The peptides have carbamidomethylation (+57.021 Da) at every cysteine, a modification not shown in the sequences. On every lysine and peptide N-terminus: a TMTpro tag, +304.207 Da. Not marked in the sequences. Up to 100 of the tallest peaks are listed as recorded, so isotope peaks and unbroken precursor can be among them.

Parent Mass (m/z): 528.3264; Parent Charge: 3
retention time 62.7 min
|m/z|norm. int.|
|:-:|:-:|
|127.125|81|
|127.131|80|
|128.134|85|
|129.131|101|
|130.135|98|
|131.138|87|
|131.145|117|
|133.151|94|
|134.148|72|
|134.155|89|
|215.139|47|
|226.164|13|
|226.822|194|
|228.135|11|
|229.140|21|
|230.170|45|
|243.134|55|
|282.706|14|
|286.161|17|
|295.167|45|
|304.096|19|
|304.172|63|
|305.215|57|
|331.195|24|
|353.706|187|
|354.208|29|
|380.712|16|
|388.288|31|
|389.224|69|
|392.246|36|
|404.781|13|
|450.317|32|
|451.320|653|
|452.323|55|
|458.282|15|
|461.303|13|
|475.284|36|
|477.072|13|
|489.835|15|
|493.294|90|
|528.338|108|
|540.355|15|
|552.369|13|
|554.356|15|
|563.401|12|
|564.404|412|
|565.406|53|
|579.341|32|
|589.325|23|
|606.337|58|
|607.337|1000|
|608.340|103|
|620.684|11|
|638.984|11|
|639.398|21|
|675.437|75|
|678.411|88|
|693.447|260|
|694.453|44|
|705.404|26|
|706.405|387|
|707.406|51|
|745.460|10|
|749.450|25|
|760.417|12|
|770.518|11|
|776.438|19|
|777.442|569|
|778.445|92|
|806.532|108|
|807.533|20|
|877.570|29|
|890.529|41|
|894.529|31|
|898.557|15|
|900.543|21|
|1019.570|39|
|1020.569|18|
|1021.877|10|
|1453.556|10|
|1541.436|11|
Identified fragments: 127.125 is reporter, 127.131 is reporter, 128.134 is reporter, 129.131 is reporter, 130.135 is reporter, 131.138 is reporter, 131.145 is reporter, 133.151 is reporter, 134.148 is reporter, 134.155 is reporter, 215.139 is internal IE-28, 226.164 is y1(2+), 243.134 is internal IE, 282.706 is y2(2+), 305.215 is whole tag, 392.246 is b1, 451.320 is y1, 452.323 is y1 M+1, 475.284 is b2-18, 493.294 is b2, 564.404 is y2, 565.406 is y2 M+1, 579.341 is a3, 589.325 is b3-18, 607.337 is b3, 608.340 is b3 M+1, 675.437 is y3-18, 678.411 is a4, 693.447 is y3, 694.453 is y3 M+1, 706.405 is b4, 707.406 is b4 M+1, 749.450 is a5, 760.417 is b5-17, 777.442 is b5, 778.445 is b5 M+1, 806.532 is y4, 807.533 is y4 M+1, 877.570 is y5, 890.529 is b6, 1019.570 is b7, 1020.569 is b7 M+1
Best candidate: STNVAIEIK (near certain)
Mods: only the fixed ones
Calculated monoisotopic mass: 1581.9587 Da
Error: -0.8 ppm
Bond coverage: 8 of 8
Protein: Nod factor export ATP-binding protein I (nodI, Q6MRE9)
Location: 2-10
Taxon: Bdellovibrio bacteriovorus
Observed mass: 1581.957 Da
Order not fixed by the main ion series: none

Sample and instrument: Sample origin: Bdellovibrio bacteriovorus HD100. Sample conditions: strain: HD100 and K-12 MG1655; material: cell pellet; genotype: wild type; medium: Ca/HEPES buffer. Enzymatic digestion was performed using trypsin. Instrument for these spectra: Orbitrap Fusion Lumos.